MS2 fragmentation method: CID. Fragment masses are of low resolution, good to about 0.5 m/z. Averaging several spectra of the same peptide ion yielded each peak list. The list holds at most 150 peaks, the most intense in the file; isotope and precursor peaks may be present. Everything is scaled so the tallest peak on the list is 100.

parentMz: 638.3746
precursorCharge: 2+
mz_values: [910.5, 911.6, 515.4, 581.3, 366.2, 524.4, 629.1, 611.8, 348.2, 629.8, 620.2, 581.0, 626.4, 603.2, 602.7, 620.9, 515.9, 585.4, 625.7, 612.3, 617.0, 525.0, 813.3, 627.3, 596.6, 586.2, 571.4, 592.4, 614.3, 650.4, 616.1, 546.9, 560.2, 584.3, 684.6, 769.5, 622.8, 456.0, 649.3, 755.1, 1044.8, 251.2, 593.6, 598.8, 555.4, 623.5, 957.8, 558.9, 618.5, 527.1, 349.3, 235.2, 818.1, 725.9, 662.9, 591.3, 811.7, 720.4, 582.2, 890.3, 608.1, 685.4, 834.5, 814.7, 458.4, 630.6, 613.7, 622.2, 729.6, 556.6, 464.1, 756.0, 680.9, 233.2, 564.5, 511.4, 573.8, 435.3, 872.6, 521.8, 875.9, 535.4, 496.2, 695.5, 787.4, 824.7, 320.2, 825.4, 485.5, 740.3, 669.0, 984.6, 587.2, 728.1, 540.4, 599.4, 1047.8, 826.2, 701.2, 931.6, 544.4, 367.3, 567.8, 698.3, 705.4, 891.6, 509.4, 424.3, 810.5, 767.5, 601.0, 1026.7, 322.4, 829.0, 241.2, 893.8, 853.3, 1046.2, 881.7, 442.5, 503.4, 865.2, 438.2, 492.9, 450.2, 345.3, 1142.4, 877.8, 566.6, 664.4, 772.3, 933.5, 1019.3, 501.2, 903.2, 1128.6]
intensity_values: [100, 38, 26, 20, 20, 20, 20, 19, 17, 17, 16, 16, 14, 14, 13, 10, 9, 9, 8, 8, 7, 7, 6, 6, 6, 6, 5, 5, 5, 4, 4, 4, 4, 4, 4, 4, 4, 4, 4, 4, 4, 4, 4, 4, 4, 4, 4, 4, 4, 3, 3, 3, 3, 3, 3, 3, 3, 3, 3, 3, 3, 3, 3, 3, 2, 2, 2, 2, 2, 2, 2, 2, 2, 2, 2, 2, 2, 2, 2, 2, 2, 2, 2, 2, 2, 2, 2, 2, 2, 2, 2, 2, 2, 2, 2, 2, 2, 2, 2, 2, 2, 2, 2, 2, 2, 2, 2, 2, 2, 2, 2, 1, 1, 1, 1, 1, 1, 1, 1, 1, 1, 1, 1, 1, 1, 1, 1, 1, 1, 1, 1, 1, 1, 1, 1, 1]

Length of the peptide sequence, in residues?
Its length is 11 residues.

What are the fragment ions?
910.5 (y(8)), 911.6 (y(8) M+1), 515.4 (y(9)-H2O^2), 581.3 (y(10)^2), 366.2 (b(3)), 524.4 (y(9)^2), 629.1 (precursor-H2O^2), 348.2 (b(3)-H2O), 571.4 (y(5)), 458.4 (y(4)), 367.3 (b(3) M+1)

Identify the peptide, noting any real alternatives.
DIHPEIILIGR (confidence 0.99)

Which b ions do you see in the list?
b3.

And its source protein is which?
Zinc-regulated GTPase metalloprotein activator 1 (zng1, O74310), residues 388 to 398.

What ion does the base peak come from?
The ion observed at m/z 910.5 is y(8). It represents the last 8 residues (PEIILIGR), charge 1+.

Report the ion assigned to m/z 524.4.
m/z 524.4 is labelled y(9)^2, which refers to the last 9 residues (HPEIILIGR), charge 2+.